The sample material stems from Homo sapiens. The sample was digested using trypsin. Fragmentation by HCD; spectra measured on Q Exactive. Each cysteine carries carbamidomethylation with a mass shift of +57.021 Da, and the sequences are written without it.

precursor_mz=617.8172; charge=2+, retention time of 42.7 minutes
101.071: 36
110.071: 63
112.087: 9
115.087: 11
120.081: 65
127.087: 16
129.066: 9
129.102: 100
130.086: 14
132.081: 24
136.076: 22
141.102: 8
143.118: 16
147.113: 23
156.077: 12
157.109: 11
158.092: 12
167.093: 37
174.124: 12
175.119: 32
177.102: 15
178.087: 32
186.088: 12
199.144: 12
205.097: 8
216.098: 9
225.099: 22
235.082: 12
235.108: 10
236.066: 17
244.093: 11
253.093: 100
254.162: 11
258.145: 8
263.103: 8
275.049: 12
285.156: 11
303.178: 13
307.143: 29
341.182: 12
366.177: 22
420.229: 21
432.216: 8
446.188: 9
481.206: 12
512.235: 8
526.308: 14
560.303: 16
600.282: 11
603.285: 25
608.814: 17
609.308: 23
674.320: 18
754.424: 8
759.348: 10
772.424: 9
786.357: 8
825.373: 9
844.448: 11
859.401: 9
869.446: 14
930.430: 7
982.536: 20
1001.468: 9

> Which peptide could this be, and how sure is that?
DHLDIDHNKK [fairly confident]

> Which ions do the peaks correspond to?
110.071 Imm-H
129.102 y1-H2O
130.086 y1-NH3
147.113 y1
225.099 a2
235.082 b2-H2O
253.093 b2
366.177 b3
481.206 b4
526.308 y4
560.303 y9^2+
608.814 prec-H2O^2+
609.308 prec-NH3^2+
754.424 y6
869.446 y7
982.536 y8

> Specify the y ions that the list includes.
y1, y4, y6, y7, y8 and y9.

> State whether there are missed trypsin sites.
Yes; the enzyme missed 1, after K9.